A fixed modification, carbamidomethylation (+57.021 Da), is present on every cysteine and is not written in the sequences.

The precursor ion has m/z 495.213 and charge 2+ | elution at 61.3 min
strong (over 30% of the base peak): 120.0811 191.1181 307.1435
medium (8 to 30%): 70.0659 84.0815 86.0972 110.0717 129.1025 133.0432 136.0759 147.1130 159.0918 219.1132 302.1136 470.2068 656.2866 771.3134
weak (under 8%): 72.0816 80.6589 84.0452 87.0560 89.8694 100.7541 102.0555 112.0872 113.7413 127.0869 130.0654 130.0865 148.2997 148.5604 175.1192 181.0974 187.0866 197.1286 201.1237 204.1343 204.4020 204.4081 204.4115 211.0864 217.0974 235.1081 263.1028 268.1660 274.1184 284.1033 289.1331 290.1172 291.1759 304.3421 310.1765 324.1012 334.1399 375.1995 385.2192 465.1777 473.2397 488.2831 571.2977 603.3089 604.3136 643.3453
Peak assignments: {"147.11": "y1", "307.14": "y2", "470.21": "y3", "656.29": "y4", "771.31": "y5", "219.11": "b2", "334.14": "b3", "129.10": "y1-18", "130.09": "y1-17", "289.13": "y2-18", "290.12": "y2-17", "191.12": "a2", "235.11": "internal FD-28", "263.10": "internal FD", "274.12": "internal DW-28", "302.11": "internal DW", "324.10": "internal YC", "465.18": "internal DWY", "84.08": "Imm-K-17", "120.08": "Imm-F", "133.04": "Imm-C(cam)", "136.08": "Imm-Y", "159.09": "Imm-W"}
Putative peptide: AFDWYCK (0.99)
Modifications: only the fixed ones
Matched intensity: 72%
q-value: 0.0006
Order taken from the database: A1-F2

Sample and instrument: Protease: trypsin. Spectra were acquired on Q Exactive.